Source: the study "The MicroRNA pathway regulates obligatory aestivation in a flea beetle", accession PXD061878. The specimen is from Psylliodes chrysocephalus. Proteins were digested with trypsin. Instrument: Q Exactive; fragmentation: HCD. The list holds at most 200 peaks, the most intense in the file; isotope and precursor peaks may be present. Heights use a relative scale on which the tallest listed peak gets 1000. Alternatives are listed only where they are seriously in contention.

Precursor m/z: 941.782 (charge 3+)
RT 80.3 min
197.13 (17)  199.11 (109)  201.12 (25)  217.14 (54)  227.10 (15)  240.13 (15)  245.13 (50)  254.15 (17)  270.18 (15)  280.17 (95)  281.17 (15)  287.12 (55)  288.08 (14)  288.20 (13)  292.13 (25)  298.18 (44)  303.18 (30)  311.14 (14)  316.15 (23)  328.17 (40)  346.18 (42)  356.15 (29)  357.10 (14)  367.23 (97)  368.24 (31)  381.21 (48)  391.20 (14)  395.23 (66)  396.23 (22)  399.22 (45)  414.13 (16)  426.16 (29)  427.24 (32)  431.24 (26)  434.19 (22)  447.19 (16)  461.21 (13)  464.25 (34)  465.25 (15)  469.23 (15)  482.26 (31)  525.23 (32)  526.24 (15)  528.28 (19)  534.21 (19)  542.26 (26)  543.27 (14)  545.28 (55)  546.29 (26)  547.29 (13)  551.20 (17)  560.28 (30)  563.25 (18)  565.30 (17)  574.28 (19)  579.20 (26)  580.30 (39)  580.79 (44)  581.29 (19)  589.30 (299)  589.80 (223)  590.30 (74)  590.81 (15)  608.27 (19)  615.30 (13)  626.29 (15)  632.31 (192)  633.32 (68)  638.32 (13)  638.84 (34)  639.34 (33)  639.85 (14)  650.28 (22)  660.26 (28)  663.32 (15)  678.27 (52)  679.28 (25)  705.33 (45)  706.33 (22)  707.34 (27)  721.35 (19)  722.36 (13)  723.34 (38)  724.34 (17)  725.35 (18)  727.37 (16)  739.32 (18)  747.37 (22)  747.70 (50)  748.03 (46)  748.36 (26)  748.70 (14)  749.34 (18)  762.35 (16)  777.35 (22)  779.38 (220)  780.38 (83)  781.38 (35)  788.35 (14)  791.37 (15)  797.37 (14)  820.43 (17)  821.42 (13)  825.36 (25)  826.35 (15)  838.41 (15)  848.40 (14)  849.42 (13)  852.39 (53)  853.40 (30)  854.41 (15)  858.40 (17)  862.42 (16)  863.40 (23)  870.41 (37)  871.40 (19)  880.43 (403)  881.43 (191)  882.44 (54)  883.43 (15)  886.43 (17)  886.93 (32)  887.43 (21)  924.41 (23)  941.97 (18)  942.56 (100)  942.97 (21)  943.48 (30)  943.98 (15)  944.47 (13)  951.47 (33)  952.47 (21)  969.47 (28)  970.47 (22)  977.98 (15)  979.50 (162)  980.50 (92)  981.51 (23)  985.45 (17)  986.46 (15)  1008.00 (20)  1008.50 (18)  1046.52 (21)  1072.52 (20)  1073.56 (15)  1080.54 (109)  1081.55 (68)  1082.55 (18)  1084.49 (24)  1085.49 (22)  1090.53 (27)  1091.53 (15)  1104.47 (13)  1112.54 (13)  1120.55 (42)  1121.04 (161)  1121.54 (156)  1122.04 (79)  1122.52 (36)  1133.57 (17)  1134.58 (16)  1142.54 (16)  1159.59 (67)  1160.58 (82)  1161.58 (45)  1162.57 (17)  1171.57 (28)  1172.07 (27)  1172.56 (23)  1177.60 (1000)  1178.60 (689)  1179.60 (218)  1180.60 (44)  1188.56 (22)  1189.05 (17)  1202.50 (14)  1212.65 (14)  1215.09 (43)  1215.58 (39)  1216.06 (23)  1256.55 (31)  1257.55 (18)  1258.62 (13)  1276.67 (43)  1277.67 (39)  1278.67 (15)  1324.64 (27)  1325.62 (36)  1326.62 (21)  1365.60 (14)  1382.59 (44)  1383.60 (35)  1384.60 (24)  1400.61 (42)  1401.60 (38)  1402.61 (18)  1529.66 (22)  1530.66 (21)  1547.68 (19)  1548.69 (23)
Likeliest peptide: LMTVDYFVDGDSGFVPTVTFSNQQR [very high]
PTMs: none; Molecular formula: C126H187N31O41S; Calculated monoisotopic mass: 2822.3221 Da; Order not fixed by the main ion series: L1-M2, V4-D5, G10-D11, S12-G13, Q24-R25
Ions assigned:
m/z 1177.60: y10
m/z 1178.60: y10+i
m/z 880.43: y7
m/z 589.30: y10(2+)
m/z 589.80: y10(2+)+i
m/z 779.38: y6
m/z 1179.60: y10+2i
m/z 632.31: y5
m/z 881.43: y7+i
m/z 979.50: y8
m/z 199.11: PT internal
m/z 1080.54: y9
m/z 280.17: VPT-H2O internal
m/z 980.50: y8+i
m/z 780.38: y6+i
m/z 1160.58: y10-H2O+i
m/z 590.30: y10(2+)+2i
m/z 1081.55: y9+i
m/z 633.32: y5+i
m/z 1159.59: y10-H2O
m/z 545.28: y4
m/z 217.14: a2
m/z 882.44: y7+2i
m/z 852.39: b7-H2O
m/z 245.13: b2
m/z 1161.58: y10-H2O+2i
m/z 705.33: b6-H2O
m/z 399.22: PTVT internal
m/z 1382.59: b13-H2O
m/z 1180.60: y10+3i
m/z 298.18: VPT internal
m/z 580.79: y10-H2O(2+)+i
m/z 1276.67: y11
m/z 346.18: b3
m/z 1400.61: b13
m/z 328.17: b3-H2O
m/z 580.30: y10-H2O(2+)
m/z 1277.67: y11+i
m/z 723.34: b6
m/z 870.41: b7
m/z 781.38: y6+2i
m/z 1383.60: b13-H2O+i
m/z 638.84: y11(2+)
m/z 639.34: y11(2+)+i
m/z 951.47: b8-H2O
m/z 525.23: VDYF internal
m/z 427.24: b4-H2O
m/z 1256.55: b11
m/z 303.18: y2
m/z 853.40: b7-H2O+i
m/z 560.28: b5
m/z 426.16: DYF internal
m/z 969.47: b8
m/z 546.29: PTVTF internal
m/z 431.24: y3
m/z 542.26: b5-H2O
m/z 292.13: SGF internal
m/z 201.12: TV internal
m/z 1084.49: b9
m/z 1384.60: b13-H2O+2i
m/z 316.15: TVD internal
m/z 1548.69: b14+i
m/z 863.40: y7-NH3
m/z 981.51: y8+2i
m/z 706.33: b6-H2O+i
m/z 1529.66: b14-H2O
m/z 970.47: b8+i
m/z 1530.66: b14-H2O+i
m/z 952.47: b8-H2O+i
m/z 1547.68: b14
m/z 581.29: y10-H2O(2+)+2i
m/z 1082.55: y9+2i
m/z 1257.55: b11+i
m/z 724.34: b6+i
m/z 197.13: VP internal
m/z 762.35: y6-NH3
m/z 447.19: MTVD internal
m/z 862.42: y7-H2O
m/z 1278.67: y11+2i
m/z 590.81: y10(2+)+3i
m/z 526.24: VDYF internal+i
m/z 281.17: VPT-H2O internal+i
m/z 883.43: y7+3i
m/z 391.20: SGFV internal
m/z 311.14: YF internal
m/z 288.08: DGD internal
m/z 543.27: b5-H2O+i
m/z 547.29: PTVTF internal+i